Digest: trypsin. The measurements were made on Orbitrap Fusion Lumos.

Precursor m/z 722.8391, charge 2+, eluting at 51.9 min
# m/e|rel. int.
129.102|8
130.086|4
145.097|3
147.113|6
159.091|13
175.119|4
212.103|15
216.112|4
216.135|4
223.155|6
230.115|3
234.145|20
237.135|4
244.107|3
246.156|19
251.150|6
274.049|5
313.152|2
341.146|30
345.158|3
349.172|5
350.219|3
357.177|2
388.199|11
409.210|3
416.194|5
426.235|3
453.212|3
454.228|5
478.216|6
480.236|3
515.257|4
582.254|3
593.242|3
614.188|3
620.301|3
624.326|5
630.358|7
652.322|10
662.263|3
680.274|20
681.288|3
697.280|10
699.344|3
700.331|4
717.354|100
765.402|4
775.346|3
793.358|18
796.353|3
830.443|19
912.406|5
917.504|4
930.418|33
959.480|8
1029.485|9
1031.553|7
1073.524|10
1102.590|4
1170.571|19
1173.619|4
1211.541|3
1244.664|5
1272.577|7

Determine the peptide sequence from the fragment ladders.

The precursor at m/z 722.8391, charge 2+, has a neutral mass of 1443.664 Da.

In the y series, reading runs from the C-terminus and begins at water plus a proton (19.018):
y1 147.113: +128.095 = K
y2 234.145: +87.032 = S
y3 349.172: +115.027 = D
y4 478.216: +129.044 = E
y5 593.242: +115.026 = D
y6 680.274: +87.032 = S
y7 793.358: +113.084 = L/I
y8 930.418: +137.060 = H
y9 1029.485: +99.067 = V
y11 1272.577: +243.092 = a gap (could be D + Q, or E + N, or G + W, in either order)
How far from the last y ion to MH+? 172.09 = a gap (could be A + T, in either order)

The b series goes from the N-terminus, and its starting value is a proton (1.007):
b ion 230.115: +229.108 = a gap (could be Q + T, in either order)
b ion 416.194: +186.079 = W
b ion 515.257: +99.063 = V
b ion 652.322: +137.065 = H
b ion 765.402: +113.080 = L/I
b ion 1211.541: +446.139 = a gap, left open
Between the last b ion and the whole peptide (MH+ - H2O): 215.12 = a gap (could be K + S, in either order)

From b 230.115, y 1272.577 and the neutral mass: 57.01 = G

So far the sequence reads <gap 172.09>GWVHLSDEDSK, with masses in place of the unread parts. I and L are not distinguished.

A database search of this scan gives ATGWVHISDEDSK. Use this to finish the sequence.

172.09: AT, 172.085 by calculation
Calculated mass 1443.663 Da; observed 1443.664 Da.

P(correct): 0.99
Marked peaks: {"129.10": "y1-18", "130.09": "y1-17", "145.10": "a2", "147.11": "y1", "159.09": "imm(W)", "212.10": "b3-18", "216.14": "y2-18", "230.12": "b3", "234.15": "y2", "345.16": "internal TGW", "349.17": "y3", "350.22": "internal VHI", "388.20": "a4", "416.19": "b4", "453.21": "internal HISD", "478.22": "y4", "480.24": "internal GWVH", "515.26": "b5", "593.24": "y5", "624.33": "a6", "652.32": "b6", "662.26": "y6-18", "680.27": "y6", "765.40": "b7", "775.35": "y7-18", "793.36": "y7", "912.41": "y8-18", "930.42": "y8", "1029.49": "y9", "1211.54": "b11", "1272.58": "y11"}
Likely interfering peptide: DC[+57.0215]PNEIPSATDAR (2+, m/z 723.32): y1 175.12, y2 246.16, y6 620.30, y7 717.35, y8 830.44, y9 959.48, y10 1073.52, y11 1170.57